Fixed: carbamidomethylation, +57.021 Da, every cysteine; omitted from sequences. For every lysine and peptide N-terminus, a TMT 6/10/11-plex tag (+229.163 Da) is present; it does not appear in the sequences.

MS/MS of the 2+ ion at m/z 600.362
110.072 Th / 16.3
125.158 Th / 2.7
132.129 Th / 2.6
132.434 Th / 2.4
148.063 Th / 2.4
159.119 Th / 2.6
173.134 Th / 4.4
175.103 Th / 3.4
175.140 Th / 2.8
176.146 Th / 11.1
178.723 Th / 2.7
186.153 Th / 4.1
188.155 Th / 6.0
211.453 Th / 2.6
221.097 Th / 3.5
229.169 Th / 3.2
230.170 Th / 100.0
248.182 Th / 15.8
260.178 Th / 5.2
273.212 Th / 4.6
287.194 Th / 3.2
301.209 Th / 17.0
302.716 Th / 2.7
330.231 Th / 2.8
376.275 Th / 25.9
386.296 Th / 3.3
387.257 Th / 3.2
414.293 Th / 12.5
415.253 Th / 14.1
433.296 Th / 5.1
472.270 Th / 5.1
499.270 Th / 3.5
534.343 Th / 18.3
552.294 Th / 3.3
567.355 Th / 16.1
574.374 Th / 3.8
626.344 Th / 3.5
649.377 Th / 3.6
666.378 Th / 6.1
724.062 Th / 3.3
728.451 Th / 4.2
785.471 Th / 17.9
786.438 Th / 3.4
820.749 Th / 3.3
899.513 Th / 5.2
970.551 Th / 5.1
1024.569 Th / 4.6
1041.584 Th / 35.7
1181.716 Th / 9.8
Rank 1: ALHDTGK
Match probability: 0.99
Modified residues: only the fixed ones
Protein match: Egl nine homolog 1 (EGLN1, Q9GZT9)
Protein's organism: Homo sapiens
Precursor neutral mass: 1198.709 Da
Peak annotations: 110.07: imm. H | 230.17: intact tag | 273.21: a1 | 301.21: b1 | 376.28: y1 | 386.30: a2 | 414.29: b2 | 433.30: y2 | 534.34: y3 | 649.38: y4 | 666.38: b4 | 786.44: y5 | 899.51: y6

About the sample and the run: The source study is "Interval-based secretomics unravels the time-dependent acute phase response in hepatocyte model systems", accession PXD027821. The biological material was derived from Homo sapiens. Protease used: trypsin. Instrument | Q Exactive.